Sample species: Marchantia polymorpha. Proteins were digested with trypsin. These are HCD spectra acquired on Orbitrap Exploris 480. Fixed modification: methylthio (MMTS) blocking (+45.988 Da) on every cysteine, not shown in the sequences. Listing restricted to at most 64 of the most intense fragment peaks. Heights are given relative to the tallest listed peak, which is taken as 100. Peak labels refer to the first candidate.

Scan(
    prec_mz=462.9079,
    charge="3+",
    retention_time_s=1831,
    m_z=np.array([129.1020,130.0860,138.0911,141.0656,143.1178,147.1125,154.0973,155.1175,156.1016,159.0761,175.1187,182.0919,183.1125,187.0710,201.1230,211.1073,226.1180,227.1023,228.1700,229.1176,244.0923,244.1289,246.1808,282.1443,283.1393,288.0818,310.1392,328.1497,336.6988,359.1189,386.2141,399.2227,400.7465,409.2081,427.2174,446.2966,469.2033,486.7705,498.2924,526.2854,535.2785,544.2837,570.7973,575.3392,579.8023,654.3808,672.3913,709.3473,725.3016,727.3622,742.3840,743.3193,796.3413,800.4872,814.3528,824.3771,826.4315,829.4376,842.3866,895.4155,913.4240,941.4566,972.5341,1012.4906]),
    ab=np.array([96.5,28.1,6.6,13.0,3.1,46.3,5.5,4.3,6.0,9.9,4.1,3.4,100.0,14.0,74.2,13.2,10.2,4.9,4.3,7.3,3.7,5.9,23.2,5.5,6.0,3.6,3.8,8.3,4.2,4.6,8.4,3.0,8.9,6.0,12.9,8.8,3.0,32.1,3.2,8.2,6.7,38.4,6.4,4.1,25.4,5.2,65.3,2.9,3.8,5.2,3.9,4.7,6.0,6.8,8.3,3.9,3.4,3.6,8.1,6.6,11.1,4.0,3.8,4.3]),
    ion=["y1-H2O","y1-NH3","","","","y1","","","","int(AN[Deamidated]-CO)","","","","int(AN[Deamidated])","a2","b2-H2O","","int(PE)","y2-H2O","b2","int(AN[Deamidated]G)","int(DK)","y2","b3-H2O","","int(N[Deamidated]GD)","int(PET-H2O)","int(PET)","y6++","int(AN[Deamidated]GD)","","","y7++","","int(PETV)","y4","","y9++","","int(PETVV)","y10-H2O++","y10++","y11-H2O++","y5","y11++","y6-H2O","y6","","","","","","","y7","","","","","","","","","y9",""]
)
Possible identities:
1. EVAN[Deamidated]GDKPETVVK	99%
Elemental formula: C59H99N15O23 | Monoisotopic mass: 1385.7038 Da | Precursor mass error: -1.4 ppm | Matched intensity: 69% | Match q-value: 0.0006 | Neutral mass: 1385.702 Da | Order taken from the database: E1-V2, G5-D6, T10-V11